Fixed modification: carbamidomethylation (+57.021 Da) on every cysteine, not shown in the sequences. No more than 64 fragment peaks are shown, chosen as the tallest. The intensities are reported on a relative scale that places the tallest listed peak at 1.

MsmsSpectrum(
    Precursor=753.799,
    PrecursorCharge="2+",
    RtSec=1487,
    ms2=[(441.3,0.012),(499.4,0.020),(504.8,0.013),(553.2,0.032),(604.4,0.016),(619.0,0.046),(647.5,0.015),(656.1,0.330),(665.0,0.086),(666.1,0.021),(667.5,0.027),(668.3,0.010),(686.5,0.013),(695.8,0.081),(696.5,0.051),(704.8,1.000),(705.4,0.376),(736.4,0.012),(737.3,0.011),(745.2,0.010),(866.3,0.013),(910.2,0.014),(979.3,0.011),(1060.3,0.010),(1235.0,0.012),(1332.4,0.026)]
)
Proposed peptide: TAMGS[+79.9663]NQAS[+79.9663]PARR [0.95]; alternatively T[+79.9663]AMGSNQAS[+79.9663]PARR [0.05]
Mods: phosphorylation on S5 and phosphorylation on S9
Elemental formula: C52H93N21O25P2S
Share of listed intensity explained: 51%
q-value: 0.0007
Protein match: Protein Niban 1 (Niban1, Q3UW53)
Position in protein: 587-599
Organism: Mus musculus
Neutral mass: 1505.583 Da
Ions assigned for the first candidate: y4 at 499.4, y10-98^2 at 553.2, y11-98^2 at 619.0, y11^2 at 667.5, precursor-98^2 at 704.8, b9-98 at 910.2, b12 at 1332.4

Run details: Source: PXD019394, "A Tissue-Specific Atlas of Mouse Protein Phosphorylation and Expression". organism=Mus musculus. The sample was digested using trypsin. Spectra from LTQ Orbitrap, fragmentation method CID. MS2 resolution: low (0.5 m/z tolerance).